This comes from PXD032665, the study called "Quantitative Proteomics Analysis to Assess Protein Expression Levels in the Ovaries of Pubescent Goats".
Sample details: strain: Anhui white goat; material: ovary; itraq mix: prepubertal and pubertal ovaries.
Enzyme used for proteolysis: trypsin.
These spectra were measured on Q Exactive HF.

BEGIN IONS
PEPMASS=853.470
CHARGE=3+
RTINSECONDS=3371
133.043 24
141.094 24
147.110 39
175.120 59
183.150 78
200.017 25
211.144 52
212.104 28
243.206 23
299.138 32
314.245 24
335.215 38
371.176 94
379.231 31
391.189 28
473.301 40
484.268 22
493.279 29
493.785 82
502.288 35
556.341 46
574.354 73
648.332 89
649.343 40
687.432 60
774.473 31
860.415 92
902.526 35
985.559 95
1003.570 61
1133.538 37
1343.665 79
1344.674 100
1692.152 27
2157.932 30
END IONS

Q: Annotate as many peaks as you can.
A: 1344.674 = y12 M+1, 985.559 = b7-18, 371.176 = internal PIC(+57.02), 860.415 = y8, 648.332 = y6, 1343.665 = y12, 183.150 = internal PI-28, 574.354 = b3, 1003.570 = b7, 687.432 = b4, 175.120 = y1, 211.144 = internal PI, 556.341 = b3-18, 473.301 = b2, 1133.538 = y10, 902.526 = b6, 774.473 = b5, 391.189 = y3, 133.043 = imm. C(cam)

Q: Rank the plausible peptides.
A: (+304.21)-PATLSQTIVPIC(+57.02)LPDSGLSER [high]

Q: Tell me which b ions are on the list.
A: b2, b3, b4, b5, b6 and b7.

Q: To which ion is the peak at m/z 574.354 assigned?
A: Identity of m/z 574.354: b3 - the first 3 residues (PAT), charge 1+.

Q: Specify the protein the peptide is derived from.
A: Vitamin K-dependent protein C (PROC, Q28315), residues 35 to 55 (not unique: other genes encoding it, 1).

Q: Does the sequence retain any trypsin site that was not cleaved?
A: Missed cleavages: none.